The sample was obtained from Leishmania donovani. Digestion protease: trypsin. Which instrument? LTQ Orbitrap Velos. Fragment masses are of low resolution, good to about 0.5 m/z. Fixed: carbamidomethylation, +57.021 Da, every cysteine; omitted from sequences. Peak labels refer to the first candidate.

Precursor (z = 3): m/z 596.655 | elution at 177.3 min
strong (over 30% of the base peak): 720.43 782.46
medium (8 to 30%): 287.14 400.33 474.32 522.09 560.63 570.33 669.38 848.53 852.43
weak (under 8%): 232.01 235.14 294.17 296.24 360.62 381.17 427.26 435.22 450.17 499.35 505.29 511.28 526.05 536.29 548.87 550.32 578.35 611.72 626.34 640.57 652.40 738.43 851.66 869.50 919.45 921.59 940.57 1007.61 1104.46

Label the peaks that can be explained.
y2	294.17
b7²⁺	435.22
y10²⁺	560.63
b4	570.33
b5-NH3	652.40
b5	669.38
y6	720.43
b6	782.46
y7	848.53
b7-NH3	852.43
b7	869.50
y8	919.45
b8	940.57

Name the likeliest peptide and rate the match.
1. FFFQVLSAQPLDTFK: 0.99

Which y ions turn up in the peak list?
y2, y6, y7, y8 and y10.